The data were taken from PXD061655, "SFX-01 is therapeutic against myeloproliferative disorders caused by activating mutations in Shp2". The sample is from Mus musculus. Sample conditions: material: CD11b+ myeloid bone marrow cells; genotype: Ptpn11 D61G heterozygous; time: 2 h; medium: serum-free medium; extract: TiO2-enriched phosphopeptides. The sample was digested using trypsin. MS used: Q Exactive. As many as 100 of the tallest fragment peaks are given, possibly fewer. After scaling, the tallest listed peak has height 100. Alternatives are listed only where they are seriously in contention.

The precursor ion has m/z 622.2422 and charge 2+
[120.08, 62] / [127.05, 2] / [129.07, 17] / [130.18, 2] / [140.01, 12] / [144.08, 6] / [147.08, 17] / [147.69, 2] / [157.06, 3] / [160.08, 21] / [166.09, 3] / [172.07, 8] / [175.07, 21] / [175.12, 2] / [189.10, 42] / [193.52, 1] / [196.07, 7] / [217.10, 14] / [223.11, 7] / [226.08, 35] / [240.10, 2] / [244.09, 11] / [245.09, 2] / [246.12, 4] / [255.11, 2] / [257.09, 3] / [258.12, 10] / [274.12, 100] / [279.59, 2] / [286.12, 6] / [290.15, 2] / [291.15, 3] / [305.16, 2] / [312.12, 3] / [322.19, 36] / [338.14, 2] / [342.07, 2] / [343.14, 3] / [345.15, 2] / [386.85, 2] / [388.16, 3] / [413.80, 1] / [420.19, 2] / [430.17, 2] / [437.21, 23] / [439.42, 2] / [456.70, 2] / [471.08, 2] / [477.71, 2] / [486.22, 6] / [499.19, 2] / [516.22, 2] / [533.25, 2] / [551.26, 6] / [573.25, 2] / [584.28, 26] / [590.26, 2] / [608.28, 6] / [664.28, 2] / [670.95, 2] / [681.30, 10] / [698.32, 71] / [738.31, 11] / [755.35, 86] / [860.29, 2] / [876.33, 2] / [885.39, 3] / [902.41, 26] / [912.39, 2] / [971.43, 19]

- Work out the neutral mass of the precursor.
  Applying (m/z − 1.00728) × 2 yields 1242.470 Da.

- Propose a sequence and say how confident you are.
  1. SSS(ph)FGNFDRF (0.99)

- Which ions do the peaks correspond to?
  166.09 y1 | 322.19 y2 | 437.21 y3 | 584.28 y4 | 698.32 y5 | 755.35 y6 | 902.41 y7 | 175.07 b2 | 342.07 b3 | 305.16 y2-NH3 | 681.30 y5-NH3 | 738.31 y6-NH3 | 885.39 y7-NH3 | 971.43 y8-H3PO4 | 486.22 y8-H3PO4++ | 157.06 b2-H2O | 244.09 b3-H3PO4 | 147.08 a2 | 573.25 precursor-H3PO4++ | 533.25 int(NFDR) | 120.08 imm(F)

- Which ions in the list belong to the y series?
  y1, y2, y3, y4, y5, y6 and y7.

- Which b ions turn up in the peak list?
  b2 and b3.

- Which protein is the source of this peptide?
  SAM domain-containing protein SAMSN-1 (Samsn1, P57725), residues 21 to 30 (not unique: other genes encoding it, 2).